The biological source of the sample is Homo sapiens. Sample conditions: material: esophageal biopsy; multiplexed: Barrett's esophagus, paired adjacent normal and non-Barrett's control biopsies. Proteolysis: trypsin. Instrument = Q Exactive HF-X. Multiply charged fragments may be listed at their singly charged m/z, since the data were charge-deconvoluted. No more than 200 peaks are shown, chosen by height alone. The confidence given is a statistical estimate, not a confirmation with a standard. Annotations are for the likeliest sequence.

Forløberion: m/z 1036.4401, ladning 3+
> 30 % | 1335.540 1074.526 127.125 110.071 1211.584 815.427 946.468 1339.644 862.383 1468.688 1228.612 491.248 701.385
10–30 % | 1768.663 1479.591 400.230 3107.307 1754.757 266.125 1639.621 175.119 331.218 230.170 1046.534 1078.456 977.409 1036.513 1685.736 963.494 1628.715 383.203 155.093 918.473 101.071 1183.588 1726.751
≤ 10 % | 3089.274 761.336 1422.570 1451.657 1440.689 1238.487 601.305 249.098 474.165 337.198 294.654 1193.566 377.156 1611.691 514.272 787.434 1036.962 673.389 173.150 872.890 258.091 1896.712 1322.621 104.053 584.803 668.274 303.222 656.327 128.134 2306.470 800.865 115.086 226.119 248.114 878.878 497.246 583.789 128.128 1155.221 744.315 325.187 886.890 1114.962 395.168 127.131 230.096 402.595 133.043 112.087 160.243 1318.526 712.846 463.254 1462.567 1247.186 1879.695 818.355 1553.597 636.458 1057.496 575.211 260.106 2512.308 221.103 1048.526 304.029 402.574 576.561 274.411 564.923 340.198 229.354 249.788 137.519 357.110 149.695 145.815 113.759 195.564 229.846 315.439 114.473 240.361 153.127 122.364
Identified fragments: 101.071 imm Q; 104.053 imm M; 110.071 imm H; 112.087 imm R-NH3; 127.125 reporter ion; 127.131 reporter ion; 128.128 reporter ion; 128.134 reporter ion; 133.043 imm C(cam); 175.119 y1+; 226.119 int PQ; 230.096 int C[Carbamidomethyl]P-CO; 230.170 intact tag; 258.091 int C[Carbamidomethyl]P; 260.106 int MQ; 266.125 int QH; 303.222 a1+; 325.187 int PLN; 331.218 b1+; 377.156 int HQE-H2O; 383.203 y3-NH3+; 395.168 int HQE; 400.230 y3+; 463.254 a2+; 474.165 int PC[Carbamidomethyl]TD; 491.248 b2+; 497.246 y4-NH3+; 514.272 y4+; 575.211 int PC[Carbamidomethyl]TDT; 601.305 y5+; 668.274 y11++; 673.389 a4+; 701.385 b4+; 744.315 y6-NH3+; 761.336 y6+; 787.434 a5+; 815.427 b5+; 862.383 y7+; 886.890 b13++; 918.473 a6+; 946.468 b6+; 977.409 y8+; 1046.534 a7+; 1057.496 b7-NH3+; 1074.526 b7+; 1078.456 y9+; 1114.962 b17-NH3++; 1183.588 a8+; 1193.566 b8-H2O+; 1211.584 b8+; 1238.487 y10+; 1322.621 b9-NH3+; 1335.540 y11+; 1339.644 b9+; 1422.570 y12+; 1440.689 a10+; 1451.657 b10-NH3+; 1462.567 y13-NH3+; 1468.688 b10+; 1479.591 y13+; 1611.691 b11-NH3+; 1628.715 b11+; 1639.621 y14+; 1685.736 b12+; 1754.757 b13-H2O+; 1768.663 y15+; 1879.695 y16-NH3+; 1896.712 y16+; 3107.307 parent+
Top hit: [TMT6plex]-TC[Carbamidomethyl]PLNMQHQEC[Carbamidomethyl]GSPC[Carbamidomethyl]TDTC[Carbamidomethyl]SNPQR
Match confidence: 99%
Formula: C118[13C]4H196N39[15N]O45S5
Explained intensity: 84%
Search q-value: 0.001
Protein match: Mucin-5B (MUC5B, Q9HC84)
Protein positions: 328-351
Species: Homo sapiens
Order not shown by the fragments: P3-L4, P22-Q23